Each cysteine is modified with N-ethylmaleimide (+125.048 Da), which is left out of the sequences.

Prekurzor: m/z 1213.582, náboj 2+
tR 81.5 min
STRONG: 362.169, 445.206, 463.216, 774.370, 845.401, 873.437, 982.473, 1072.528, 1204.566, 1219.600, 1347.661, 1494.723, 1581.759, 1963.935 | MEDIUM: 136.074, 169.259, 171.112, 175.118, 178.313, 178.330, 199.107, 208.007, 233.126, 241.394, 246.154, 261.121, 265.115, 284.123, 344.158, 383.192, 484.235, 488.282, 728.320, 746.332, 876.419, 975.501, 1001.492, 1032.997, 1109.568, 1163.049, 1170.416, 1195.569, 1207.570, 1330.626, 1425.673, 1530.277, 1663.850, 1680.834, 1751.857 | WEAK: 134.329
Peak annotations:
* 175.118 = y1
* 246.154 = y2
* 488.282 = y4
* 774.370 = y7
* 873.437 = y8
* 1001.492 = y9
* 1072.528 = y10
* 1219.600 = y11
* 1347.661 = y12
* 1494.723 = y13
* 1581.759 = y14
* 1680.834 = y15
* 1751.857 = y16
* 1963.935 = y18
* 982.473 = y18^2
* 1032.997 = y19^2
* 1163.049 = y21^2
* 199.107 = b2
* 362.169 = b3
* 463.216 = b4
* 746.332 = b7
* 845.401 = b8
* 1207.570 = b11
* 1425.673 = b13
* 1330.626 = y12-NH3
* 344.158 = b3-H2O
* 445.206 = b4-H2O
* 728.320 = b7-H2O
* 171.112 = a2
* 1204.566 = precursor-H2O^2
* 233.126 = int(PY-CO)
* 261.121 = int(PY)
* 265.115 = int(YT)
* 284.123 = int(PDA)
* 383.192 = int(PDAV)
* 136.074 = immonium Y
Proposed sequence: TPYTPDAVSFQFAQVGNDLEAR
ID confidence: almost certain
Modified residues: none; Elemental formula: C108H160N28O36; Calculated mass: 2425.1550 Da; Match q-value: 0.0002; Residues whose order the peaks leave open: P5-D6, G16-D18, L19-E20

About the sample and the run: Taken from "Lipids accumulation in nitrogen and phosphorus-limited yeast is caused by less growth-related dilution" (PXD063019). The study's record names Yarrowia lipolytica and Rhodotorula toruloides. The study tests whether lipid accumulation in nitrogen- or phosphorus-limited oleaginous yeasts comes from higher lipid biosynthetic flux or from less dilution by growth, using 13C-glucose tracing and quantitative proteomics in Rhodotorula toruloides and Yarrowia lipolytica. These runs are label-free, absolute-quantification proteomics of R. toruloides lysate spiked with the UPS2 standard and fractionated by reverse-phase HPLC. Sample conditions: strain: IFO0880; material: cells; method: label-free data-dependent acquisition, Orbitrap Fusion Lumos. Enzyme used for proteolysis: trypsin. These are HCD spectra.